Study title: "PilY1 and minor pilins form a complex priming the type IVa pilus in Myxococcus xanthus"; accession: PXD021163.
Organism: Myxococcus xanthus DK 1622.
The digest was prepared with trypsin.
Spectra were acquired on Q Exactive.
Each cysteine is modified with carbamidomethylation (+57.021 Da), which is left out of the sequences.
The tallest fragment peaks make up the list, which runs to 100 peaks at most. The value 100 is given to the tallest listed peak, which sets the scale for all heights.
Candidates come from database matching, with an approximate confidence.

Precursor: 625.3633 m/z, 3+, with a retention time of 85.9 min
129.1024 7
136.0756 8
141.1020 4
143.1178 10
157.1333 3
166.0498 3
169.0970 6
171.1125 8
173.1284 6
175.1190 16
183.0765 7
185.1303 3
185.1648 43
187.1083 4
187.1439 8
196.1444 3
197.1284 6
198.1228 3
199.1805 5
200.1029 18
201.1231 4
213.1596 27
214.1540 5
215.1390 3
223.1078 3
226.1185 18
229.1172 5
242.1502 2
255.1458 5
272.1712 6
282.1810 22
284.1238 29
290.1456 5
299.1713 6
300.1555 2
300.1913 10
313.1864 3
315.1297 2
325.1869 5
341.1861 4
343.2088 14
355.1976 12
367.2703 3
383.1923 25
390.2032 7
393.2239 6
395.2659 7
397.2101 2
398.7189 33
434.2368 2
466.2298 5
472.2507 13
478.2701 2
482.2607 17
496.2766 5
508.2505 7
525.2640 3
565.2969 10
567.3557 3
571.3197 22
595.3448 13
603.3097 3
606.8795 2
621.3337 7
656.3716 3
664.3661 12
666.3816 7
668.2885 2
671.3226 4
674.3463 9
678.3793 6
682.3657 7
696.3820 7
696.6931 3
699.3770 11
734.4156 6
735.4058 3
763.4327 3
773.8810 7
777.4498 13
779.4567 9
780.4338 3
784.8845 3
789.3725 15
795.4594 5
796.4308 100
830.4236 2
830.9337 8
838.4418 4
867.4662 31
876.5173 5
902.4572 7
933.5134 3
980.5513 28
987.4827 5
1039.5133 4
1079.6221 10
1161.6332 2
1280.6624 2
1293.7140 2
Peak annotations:
y1: 175.12
y2: 272.17
y3: 343.21
y4: 472.25
y5: 571.32
y6: 699.38
y7: 796.43
y7^2: 398.72
y8: 867.47
y8^2: 434.24
y9: 980.55
y10: 1079.62
y12: 1293.71
b2: 213.16
b3: 300.19
b8: 795.46
y2-17: 255.15
y6-18^2: 341.19
y7-17^2: 390.20
y9-17^2: 482.26
b3-18: 282.18
b4-18: 395.27
b7-18: 678.38
b8-18: 777.45
b9-18: 876.52
a2: 185.16
internal PA-28: 141.10
internal LA-28: 157.13
internal PA: 169.10
internal SI-28: 173.13
internal LA: 185.13
internal VS: 187.11
internal PQ-28: 198.12
internal SI: 201.12
internal PQ: 226.12
internal VE: 229.12
internal PAD: 284.12
internal VEA: 300.16
internal PQV: 325.19
internal PADV: 383.19
internal IPAD: 397.21
internal PQVEA: 525.26
internal PADVVL: 595.34
Putative IDs:
* LVSIPADVVLAPQVEAPR (prob. 99%)
Modified residues: none
Elemental formula: C85H144N22O25
Matched intensity: 65%
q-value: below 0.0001
Taxon: Myxococcus xanthus
Stretches of unproven order: L1-V2, I4-A6, D7-V8